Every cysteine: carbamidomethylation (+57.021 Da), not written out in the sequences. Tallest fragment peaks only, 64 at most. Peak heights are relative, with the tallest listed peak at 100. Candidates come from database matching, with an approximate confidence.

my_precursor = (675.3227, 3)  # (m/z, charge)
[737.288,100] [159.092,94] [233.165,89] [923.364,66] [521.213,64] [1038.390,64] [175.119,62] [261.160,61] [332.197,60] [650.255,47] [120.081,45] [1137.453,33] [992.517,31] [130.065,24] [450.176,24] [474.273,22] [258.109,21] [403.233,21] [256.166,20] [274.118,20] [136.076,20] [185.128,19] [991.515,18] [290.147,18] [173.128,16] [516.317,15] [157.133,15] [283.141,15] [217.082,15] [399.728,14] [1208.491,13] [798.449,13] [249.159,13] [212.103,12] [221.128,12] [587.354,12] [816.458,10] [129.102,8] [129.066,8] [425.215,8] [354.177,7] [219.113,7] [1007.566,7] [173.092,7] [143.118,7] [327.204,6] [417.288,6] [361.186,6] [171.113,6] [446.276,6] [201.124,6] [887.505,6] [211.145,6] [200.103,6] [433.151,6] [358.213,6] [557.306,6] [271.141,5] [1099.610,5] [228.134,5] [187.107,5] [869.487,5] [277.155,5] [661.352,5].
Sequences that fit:
1. IFAIAAQTAVDWSEACDR, probability 99%
Chemical formula: C88H134N24O29S
Theoretical neutral mass: 2022.9469 Da
Share of listed intensity explained: 77%
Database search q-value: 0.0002
Protein: Long-chain-fatty-acid--CoA ligase FadD15 (fadD15, O53521)
Location: 299-316
Species: Mycobacterium tuberculosis
Neutral mass: 2022.946 Da
Annotation: y(6) at 737.288, Imm-W at 159.092, a(2) at 233.165, y(7) at 923.364, y(4) at 521.213, y(8) at 1038.390, y(1) at 175.119, b(2) at 261.160, b(3) at 332.197, y(5) at 650.255, Imm-F at 120.081, y(9) at 1137.453, y(3) at 450.176, FAIA internal at 403.233, AIA internal at 256.166, WS internal at 274.118, AI internal at 185.128, y(2) at 290.147, b(5) at 516.317, AI-CO internal at 157.133, SE internal at 217.082, y(10) at 1208.491, b(8)-H2O at 798.449, b(6) at 587.354, b(8) at 816.458, FA internal at 219.113, TA internal at 173.092, AV-CO internal at 143.118, AIAA internal at 327.204, AV internal at 171.113, b(9) at 887.505, AQ internal at 200.103, y(3)-NH3 at 433.151, AAQ internal at 271.141, b(9)-H2O at 869.487

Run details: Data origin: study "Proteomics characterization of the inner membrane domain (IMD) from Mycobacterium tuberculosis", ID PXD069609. In terms of species, the sample is from Mycobacterium tuberculosis TBR27. Sample details: material: inner membrane domain fraction; medium: Middlebrook 7H9 with OADC. The digest was prepared with trypsin. The experiment used Q Exactive as its mass spectrometer.